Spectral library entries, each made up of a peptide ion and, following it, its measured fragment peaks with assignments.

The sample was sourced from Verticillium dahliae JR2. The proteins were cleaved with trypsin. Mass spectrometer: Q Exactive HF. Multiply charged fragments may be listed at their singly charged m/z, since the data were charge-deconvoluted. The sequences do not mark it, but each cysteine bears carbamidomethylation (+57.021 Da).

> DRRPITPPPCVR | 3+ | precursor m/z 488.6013
[
110.072(26);
120.081(294);
129.103(58);
136.076(96);
147.113(25);
158.093(21) y1-NH3;
159.077(12);
175.119(142) y1;
177.102(29);
187.144(69);
191.118(34);
201.124(24);
214.621(31) b3 2+;
219.113(12);
253.075(44);
255.109(23) b2-NH3;
255.144(22);
257.160(32) y2-NH3;
272.170(19);
274.188(25) y2;
276.135(86);
281.070(22);
299.139(22);
343.208(81);
347.701(12);
361.210(12) b6-H2O 2+;
361.704(11) b6-NH3 2+;
386.215(16);
411.211(42) b3-NH3;
458.233(53);
467.261(17);
514.246(18) y4-NH3;
518.190(46);
531.271(156) y4;
550.303(19);
573.263(37);
593.352(63);
610.379(49);
621.346(75) b5-NH3;
628.324(301) y5;
630.285(189);
631.273(62);
678.372(54);
694.398(11);
695.396(36);
701.322(222);
703.343(25);
704.385(49);
708.355(11) y6-NH3;
711.429(59) a6;
722.396(64) b6-NH3;
725.377(319) y6;
739.417(81) b6;
761.389(23);
826.426(24) y7;
848.389(13);
1162.613(37) a10;
1190.619(56) b10;
1262.684(33);
1304.735(29);
1348.764(202) y11;
1419.763(179);
1446.766(17);
1463.789(999) parent
]
Assignment confidence: 0.99

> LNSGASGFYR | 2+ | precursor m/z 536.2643
[
84.081(24);
86.097(765) imm. L/I;
87.056(28) imm. N;
91.058(28);
101.072(17);
110.072(24);
120.082(53) imm. F;
129.103(57);
136.076(29) imm. Y;
141.103(17);
145.061(24) int(SG);
147.113(17);
149.045(90);
159.076(18) int(AS);
167.056(226);
174.087(21) int(NS-CO);
175.119(144) y1;
183.113(292);
194.082(24);
198.087(25) int(SGA-H2O);
200.140(126) a2;
201.124(33);
202.082(95) int(NS);
211.108(242) b2-NH3;
216.099(23) int(SGA);
221.085(25);
223.066(44);
228.135(320) b2;
239.095(59);
281.051(142);
292.132(22) int(SGF);
298.139(27) b3-NH3;
299.062(999);
313.115(52);
315.167(53) b3;
321.157(60) y2-NH3;
327.167(48);
337.155(40);
338.184(69) y2;
344.976(87);
355.163(59) b4-NH3;
359.029(110);
378.926(44);
389.189(19);
398.208(26);
401.938(51);
415.036(350);
433.052(24);
454.901(19);
470.721(23) y9-H2O 2+;
472.910(53);
503.107(29);
518.750(23);
542.272(214) y4;
629.305(624) y5;
700.343(263) y6;
755.364(17);
757.366(451) y7;
826.374(28);
844.396(977) y8;
941.409(75) y9-NH3;
942.429(17);
958.438(169) y9;
959.453(37)
]
Assignment confidence: 0.99

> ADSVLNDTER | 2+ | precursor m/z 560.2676
[
86.097(37) imm. L/I;
122.957(31);
132.801(30);
137.374(32);
141.066(64);
154.140(30);
158.965(238);
159.077(61) a2;
159.113(124) int(SV-CO);
175.120(131) y1;
187.072(166) b2;
187.108(68) int(SV);
190.721(35);
209.736(29);
229.994(31);
256.093(247) b3-H2O;
274.104(148) b3;
284.125(44);
309.155(44);
327.167(181);
355.160(64) b4-H2O;
405.210(117) y3;
520.238(114) y4;
574.903(34);
617.254(44) y5-NH3;
634.282(460) y5;
747.365(999) y6;
846.426(64) y7;
933.462(92) y8
]
Assignment confidence: 0.99

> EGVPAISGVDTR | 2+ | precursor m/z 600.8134
[
129.103(138);
141.102(136) int(PA-CO);
164.177(119);
169.097(510) int(PA);
175.120(125) y1;
187.071(254) b2;
193.576(112);
223.134(141);
223.155(132);
276.166(737) y2;
493.758(156);
547.276(154) y5;
634.309(506) y6;
686.546(112);
686.701(109);
747.394(686) y7;
819.427(191);
915.483(556) y9;
915.498(999);
986.498(137);
996.529(117) y10-H2O;
1175.392(122)
]
Assignment confidence: 0.99

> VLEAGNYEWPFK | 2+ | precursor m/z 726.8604
[
102.056(36) imm. E;
110.072(72);
120.081(146) imm. F;
129.103(198) y1-H2O;
130.087(150) y1-NH3;
136.076(45) imm. Y;
147.113(219) y1;
155.082(24);
159.092(37) imm. W;
169.098(22);
173.093(33) int(EA-CO);
183.077(32) int(EA-H2O);
185.165(999) a2;
191.085(24);
201.086(21) int(EA);
201.124(27);
213.160(585) b2;
215.140(98) int(LE-CO);
217.134(105) int(PF-CO);
224.451(22);
243.133(154) int(LE);
245.129(108) int(PF);
260.197(29);
267.108(26);
293.112(35) int(YE);
294.182(161) y2;
314.172(75) int(LEA);
335.140(33);
342.203(137) b3;
373.224(35) y3-H2O;
375.235(23);
391.234(946) y3;
431.209(22) int(WPF);
460.315(23);
464.180(24) int(GNYE);
479.194(24) int(YEW);
495.263(26);
517.205(153);
535.212(32);
544.295(31);
559.300(52) y4-H2O;
577.315(535) y4;
648.646(21);
664.258(25);
688.342(37) y5-H2O;
706.353(83) y5;
721.307(25);
833.310(39);
843.394(21);
852.465(31);
869.424(108) y6;
983.458(45) y7;
989.509(31);
1040.486(362) y8;
1061.402(28);
1077.556(23);
1079.408(39);
1111.521(351) y9;
1174.493(29);
1222.558(94) y10-H2O;
1240.564(367) y10;
1241.583(142);
1353.624(26);
1434.713(46)
]
Assignment confidence: 0.99

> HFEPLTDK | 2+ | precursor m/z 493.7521
[
70.066(165) imm. P;
72.082(131);
74.061(107) imm. T;
83.061(33);
84.045(49) imm. E-H2O;
84.081(306) imm. K-NH3;
86.097(380) imm. L/I;
88.040(33) imm. D;
101.072(27);
110.072(999) imm. H;
120.081(112) imm. F;
129.103(416) y1-H2O;
130.087(264) y1-NH3;
136.076(77);
138.066(26);
147.113(356) y1;
171.077(24);
173.129(65);
175.119(119);
183.150(61) int(PL-CO);
185.165(23);
209.092(26);
211.144(73) int(PL);
212.119(50);
215.139(55) int(LT);
219.150(26);
221.104(60);
226.120(107);
242.151(27);
244.130(30) y2-H2O;
249.098(105);
257.140(371) a2;
261.972(81);
262.140(260) y2;
267.108(60);
277.119(56) int(FE);
285.135(602) b2;
294.181(60) int(PLT-H2O);
312.192(53) int(PLT);
354.177(23) b6-H2O 2+;
363.187(270) y3;
390.209(58);
396.167(459) b3-H2O;
414.177(326) b3;
427.219(125) int(PLTD);
430.224(55);
459.313(26);
476.273(30) y4;
484.747(32) parent-H2O 2+;
511.228(83) b4;
531.252(30);
555.313(56) y5-H2O;
573.326(424) y5;
593.342(80);
596.317(28) a5;
624.315(80) b5;
644.336(33);
684.355(107) y6-H2O;
702.368(72) y6;
707.353(29) b6-H2O;
722.388(107);
745.384(67);
849.437(143) y7;
986.492(622) parent
]
Assignment confidence: 0.99